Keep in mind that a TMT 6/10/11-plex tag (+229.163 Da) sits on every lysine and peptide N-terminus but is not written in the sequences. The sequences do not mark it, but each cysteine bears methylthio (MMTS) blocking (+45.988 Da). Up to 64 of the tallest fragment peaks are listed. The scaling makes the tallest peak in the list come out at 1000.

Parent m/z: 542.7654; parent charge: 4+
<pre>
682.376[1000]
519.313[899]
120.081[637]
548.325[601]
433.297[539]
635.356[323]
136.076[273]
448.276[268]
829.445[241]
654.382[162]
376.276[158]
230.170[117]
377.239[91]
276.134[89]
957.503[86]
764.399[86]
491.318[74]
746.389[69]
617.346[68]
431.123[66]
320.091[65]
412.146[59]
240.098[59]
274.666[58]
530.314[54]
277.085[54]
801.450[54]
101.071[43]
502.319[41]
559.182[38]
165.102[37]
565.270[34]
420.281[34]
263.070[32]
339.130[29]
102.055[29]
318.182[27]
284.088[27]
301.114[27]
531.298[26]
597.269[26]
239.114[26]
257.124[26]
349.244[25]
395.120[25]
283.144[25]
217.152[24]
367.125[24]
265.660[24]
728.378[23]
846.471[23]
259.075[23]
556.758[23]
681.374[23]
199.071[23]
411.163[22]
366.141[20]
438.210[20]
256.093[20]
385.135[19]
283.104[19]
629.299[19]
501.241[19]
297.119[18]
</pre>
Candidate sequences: {"FAAYFQQGDM(ox)ESN(deam)GK": "very strong, 99%"}
Bonds covered: 11 of 14; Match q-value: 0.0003; Source protein: Glucose-6-phosphate isomerase (Gpi, P06745); Position in protein: 348-362; Order not shown by the fragments: Q7-M10
Interpreted peaks: Q immonium at 101.07 | E immonium at 102.06 | F immonium at 120.08 | Y immonium at 136.08 | y2++ at 217.15 | whole tag at 230.17 | internal-QQ at 257.12 | internal-M(ox)E-H2O at 259.08 | internal-DM(ox) at 263.07 | y3++ at 274.67 | internal-FQ at 276.13 | internal-M(ox)E at 277.09 | internal-QGD at 301.11 | y4++ at 318.18 | internal-GDM(ox) at 320.09 | a1+ at 349.24 | y1+ at 376.28 | b1+ at 377.24 | a2+ at 420.28 | y2+ at 433.30 | b2+ at 448.28 | a3+ at 491.32 | b3+ at 519.31 | y3-H2O+ at 530.31 | y3-NH3+ at 531.30 | y3+ at 548.33 | y9-H2O++ at 597.27 | y4-H2O+ at 617.35 | y4+ at 635.36 | a4+ at 654.38 | b4+ at 682.38 | y5-H2O+ at 746.39 | y5+ at 764.40 | a5+ at 801.45 | b5+ at 829.45 | b6+ at 957.50

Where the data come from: Sampled organism(s): Mus musculus. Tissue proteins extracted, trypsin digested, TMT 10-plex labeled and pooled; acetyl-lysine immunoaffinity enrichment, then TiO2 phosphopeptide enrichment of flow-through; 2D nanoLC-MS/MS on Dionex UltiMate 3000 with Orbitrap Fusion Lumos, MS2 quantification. Sample details: strain: C57BL/6J; material: quadriceps muscle; extract: TiO2 phosphopeptide enrichment (acetyl-lysine flow-through); sex: male; mixed groups: young, aged, aged + Corylin, pooled reference. Protein digestion was performed with trypsin. What were the spectra measured on? Orbitrap Fusion Lumos.